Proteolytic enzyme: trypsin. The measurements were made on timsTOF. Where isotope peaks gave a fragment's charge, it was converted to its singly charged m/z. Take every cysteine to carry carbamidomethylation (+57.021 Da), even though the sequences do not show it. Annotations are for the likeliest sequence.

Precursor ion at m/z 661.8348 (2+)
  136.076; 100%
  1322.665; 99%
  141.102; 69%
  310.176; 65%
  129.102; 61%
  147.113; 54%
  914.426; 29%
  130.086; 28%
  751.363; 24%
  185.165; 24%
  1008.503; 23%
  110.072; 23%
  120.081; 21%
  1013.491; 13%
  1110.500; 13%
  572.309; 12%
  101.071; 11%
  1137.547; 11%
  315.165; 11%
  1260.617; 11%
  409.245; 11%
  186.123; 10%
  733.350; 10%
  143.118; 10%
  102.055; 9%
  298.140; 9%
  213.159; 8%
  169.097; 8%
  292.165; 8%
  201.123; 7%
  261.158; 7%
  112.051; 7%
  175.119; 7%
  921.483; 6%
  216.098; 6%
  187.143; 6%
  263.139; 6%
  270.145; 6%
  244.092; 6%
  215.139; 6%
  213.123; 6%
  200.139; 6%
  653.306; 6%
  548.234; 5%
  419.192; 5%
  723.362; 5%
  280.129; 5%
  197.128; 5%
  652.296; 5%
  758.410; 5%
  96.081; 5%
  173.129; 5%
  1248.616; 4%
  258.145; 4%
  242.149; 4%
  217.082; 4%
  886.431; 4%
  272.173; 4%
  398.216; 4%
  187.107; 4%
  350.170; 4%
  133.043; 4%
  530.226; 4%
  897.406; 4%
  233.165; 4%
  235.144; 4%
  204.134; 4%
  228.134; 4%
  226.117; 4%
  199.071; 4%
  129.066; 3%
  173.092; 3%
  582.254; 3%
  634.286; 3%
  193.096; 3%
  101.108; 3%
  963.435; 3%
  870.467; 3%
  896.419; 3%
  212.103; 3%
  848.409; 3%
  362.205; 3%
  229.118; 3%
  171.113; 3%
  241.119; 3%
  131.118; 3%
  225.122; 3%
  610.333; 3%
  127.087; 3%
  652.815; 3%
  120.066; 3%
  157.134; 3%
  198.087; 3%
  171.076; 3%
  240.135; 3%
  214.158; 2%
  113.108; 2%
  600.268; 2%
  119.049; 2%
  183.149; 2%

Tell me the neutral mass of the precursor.
Applying (m/z − 1.00728) × 2 yields 1321.655 Da.

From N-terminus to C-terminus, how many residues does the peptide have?
Its length is 12 residues.

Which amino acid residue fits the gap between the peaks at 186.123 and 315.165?
Observed 129.042, residue mass 129.043, matched to glutamate (E).

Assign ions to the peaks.
y1 147.113
y3 362.205
y8 921.483
y9 1008.503
y10 1137.547
b2 186.123
b3 315.165
b7 733.350
y1-H2O 129.102
y1-NH3 130.086
y5-H2O 572.309
b2-NH3 169.097
b3-NH3 298.140
a1 101.108
prec 1322.665
imm E 102.055

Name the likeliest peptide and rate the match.
KGESAM[+15.9949]LVENTK
Probability correct: 99%

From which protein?
Reticulon-4 (Rtn4, Q99P72), residues 293 to 304.